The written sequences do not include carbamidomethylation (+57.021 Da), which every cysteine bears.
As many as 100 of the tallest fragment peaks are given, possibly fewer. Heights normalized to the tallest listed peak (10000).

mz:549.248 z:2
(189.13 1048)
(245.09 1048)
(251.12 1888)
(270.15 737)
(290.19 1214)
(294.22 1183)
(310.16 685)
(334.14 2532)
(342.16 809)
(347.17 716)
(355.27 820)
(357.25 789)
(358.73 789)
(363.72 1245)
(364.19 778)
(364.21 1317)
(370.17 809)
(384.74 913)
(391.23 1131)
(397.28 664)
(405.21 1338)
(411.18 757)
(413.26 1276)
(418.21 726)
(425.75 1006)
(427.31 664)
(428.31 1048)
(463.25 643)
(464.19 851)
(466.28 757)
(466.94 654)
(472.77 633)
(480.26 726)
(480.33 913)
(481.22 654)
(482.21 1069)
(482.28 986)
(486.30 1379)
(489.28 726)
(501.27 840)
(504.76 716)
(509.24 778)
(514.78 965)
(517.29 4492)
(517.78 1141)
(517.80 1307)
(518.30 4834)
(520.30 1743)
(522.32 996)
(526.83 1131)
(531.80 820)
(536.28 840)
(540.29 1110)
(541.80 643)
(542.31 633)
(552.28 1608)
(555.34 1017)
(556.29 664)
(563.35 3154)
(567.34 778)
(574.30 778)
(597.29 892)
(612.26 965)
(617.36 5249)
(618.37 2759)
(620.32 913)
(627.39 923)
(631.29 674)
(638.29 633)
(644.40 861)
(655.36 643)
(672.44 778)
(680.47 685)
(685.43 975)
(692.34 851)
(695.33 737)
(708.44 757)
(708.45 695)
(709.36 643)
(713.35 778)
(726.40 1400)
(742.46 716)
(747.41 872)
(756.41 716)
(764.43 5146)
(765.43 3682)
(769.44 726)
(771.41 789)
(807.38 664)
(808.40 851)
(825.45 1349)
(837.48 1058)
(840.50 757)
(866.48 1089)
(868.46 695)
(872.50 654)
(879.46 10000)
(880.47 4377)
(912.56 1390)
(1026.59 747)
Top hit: AM[+15.9949]DFVLDDR
Match confidence: firm, 99%
Not ruled out: none
Chemical formula: C46H72N12O17S
Monoisotopic mass: 1096.4859 Da
Share of listed intensity explained: 35%
Backbone bonds with an ion: 7 of 8
Protein match: Inclusion body clearance protein IML2 (IML2, P47031)
Protein positions: 40-48
Peak labels:
  290.19 y2
  334.14 b3
  405.21 y3
  463.25 b4-H2O
  481.22 b4
  501.27 y4-NH3
  518.30 y4
  540.29 precursor-H2O++
  552.28 a5
  617.36 y5
  618.37 y5 13C
  747.41 y6-NH3
  764.43 y6
  808.40 b7
  879.46 y7
  880.47 y7 13C
  1026.59 y8

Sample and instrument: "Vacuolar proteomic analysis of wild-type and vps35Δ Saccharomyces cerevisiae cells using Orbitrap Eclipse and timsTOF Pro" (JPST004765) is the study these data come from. The sample derives from Saccharomyces cerevisiae. Conditions of this sample: strain: BY4741; material: isolated vacuoles; genotype: wild type; time: stationary phase. Cleaved with trypsin. Fragments were measured at unit resolution, so match them within 0.5 m/z.